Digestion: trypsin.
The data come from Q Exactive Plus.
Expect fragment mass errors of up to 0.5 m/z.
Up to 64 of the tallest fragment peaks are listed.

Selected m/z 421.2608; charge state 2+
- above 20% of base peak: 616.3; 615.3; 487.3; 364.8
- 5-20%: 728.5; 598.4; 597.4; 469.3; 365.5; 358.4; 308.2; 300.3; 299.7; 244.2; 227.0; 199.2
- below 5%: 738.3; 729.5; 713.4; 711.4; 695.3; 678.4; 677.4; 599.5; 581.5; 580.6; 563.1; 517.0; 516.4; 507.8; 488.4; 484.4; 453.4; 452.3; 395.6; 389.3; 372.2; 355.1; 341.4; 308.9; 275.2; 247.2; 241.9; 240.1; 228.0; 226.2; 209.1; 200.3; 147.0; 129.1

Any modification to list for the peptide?
Negative.

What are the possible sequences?
LLKENPK - 99%

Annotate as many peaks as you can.
y2+ (244.2), y3+ (358.4), y4+ (487.3), y5+ (615.3), y5++ (308.2), y6+ (728.5), y6++ (364.8), b4+ (484.4), y1-H2O+ (129.1), y2-H2O+ (226.2), y3-NH3+ (341.4), y4-H2O+ (469.3), y5-H2O+ (597.4), a2+ (199.2), b2+ or y2-NH3+ (227.0), y4+ isotope (488.4), y5+ isotope (616.3), y6+ isotope (729.5)

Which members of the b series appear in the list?
b4.

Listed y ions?
y2, y3, y4, y5 and y6.

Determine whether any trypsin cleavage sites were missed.
Cleavage did not occur after K3; the total is 1.

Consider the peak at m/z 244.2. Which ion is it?
The peak at m/z 244.2 comes from y2+, that is, the last 2 residues (PK), charge 1+.